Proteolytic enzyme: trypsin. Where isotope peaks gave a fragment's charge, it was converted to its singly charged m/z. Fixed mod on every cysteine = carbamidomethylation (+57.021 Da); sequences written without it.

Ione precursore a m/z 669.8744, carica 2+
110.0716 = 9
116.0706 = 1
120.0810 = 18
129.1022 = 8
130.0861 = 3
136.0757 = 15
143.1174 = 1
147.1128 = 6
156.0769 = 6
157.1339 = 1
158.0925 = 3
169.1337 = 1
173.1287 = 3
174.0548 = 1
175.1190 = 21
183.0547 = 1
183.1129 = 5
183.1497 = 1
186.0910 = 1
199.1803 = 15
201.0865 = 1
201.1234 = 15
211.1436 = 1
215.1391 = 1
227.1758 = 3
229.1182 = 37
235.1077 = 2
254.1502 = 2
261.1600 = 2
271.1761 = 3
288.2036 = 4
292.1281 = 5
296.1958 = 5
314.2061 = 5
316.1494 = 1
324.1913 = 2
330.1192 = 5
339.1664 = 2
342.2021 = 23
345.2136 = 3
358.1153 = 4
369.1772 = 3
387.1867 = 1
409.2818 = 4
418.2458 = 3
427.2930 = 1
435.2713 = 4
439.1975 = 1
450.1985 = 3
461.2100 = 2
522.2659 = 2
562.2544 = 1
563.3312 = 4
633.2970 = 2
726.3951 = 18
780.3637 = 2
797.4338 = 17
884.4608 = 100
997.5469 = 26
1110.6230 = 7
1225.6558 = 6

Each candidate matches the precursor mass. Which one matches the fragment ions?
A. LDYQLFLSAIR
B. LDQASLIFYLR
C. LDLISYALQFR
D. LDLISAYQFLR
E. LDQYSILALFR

Choose D, LDLISAYQFLR. Matching the b and y ions to the spectrum gives 5 for A, 5 for B, 9 for C, 12 for D and 5 for E.

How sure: near certain
Assignments: y1 = 175.1190 | y2 = 288.2036 | y3 = 435.2713 | y4 = 563.3312 | y5 = 726.3951 | y6 = 797.4338 | y7 = 884.4608 | y8 = 997.5469 | y9 = 1110.6230 | y10 = 1225.6558 | b2 = 229.1182 | b3 = 342.2021 | y1-17 = 158.0925 | y2-17 = 271.1761 | y3-17 = 418.2458 | b3-18 = 324.1913 | a2 = 201.1234 | a3 = 314.2061 | internal-LI-28 = 199.1803 | internal-LI = 227.1758 | internal-AY = 235.1077 | internal-FL = 261.1600 | internal-YQ = 292.1281 | internal-YQF = 439.1975 | internal-SAYQ = 450.1985 | imm. F = 120.0810 | imm. Y = 136.0757